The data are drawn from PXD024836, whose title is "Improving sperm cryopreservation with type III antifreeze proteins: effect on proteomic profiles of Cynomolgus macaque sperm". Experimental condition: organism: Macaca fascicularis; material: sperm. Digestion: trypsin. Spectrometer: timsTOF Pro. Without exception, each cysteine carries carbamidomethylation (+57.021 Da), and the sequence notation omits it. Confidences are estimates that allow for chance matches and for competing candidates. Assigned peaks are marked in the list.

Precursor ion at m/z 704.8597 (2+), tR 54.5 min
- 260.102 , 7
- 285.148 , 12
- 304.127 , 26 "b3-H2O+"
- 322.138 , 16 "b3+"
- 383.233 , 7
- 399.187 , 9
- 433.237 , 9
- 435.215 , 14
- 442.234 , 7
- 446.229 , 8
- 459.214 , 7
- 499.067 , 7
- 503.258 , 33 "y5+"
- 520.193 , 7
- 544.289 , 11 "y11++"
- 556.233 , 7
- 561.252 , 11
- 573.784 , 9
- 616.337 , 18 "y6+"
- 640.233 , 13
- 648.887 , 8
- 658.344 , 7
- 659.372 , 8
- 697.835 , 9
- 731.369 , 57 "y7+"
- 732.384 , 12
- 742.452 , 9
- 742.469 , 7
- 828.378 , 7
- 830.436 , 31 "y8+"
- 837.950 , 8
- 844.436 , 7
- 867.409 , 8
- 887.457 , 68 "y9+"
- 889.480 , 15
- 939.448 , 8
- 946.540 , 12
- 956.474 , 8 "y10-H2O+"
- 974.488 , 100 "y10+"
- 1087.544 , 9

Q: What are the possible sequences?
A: SSFLSGVDLGPMAK
Match confidence: 90%
Not ruled out: n/a

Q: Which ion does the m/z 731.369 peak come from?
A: m/z 731.369 is labelled y7+, which refers to the last 7 residues (DLGPMAK), charge 1+.

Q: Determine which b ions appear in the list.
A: b3.

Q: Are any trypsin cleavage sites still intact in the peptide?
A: No site was missed.

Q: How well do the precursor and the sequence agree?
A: Compared with the calculated m/z (704.8607), the error amounts to -1.4 ppm.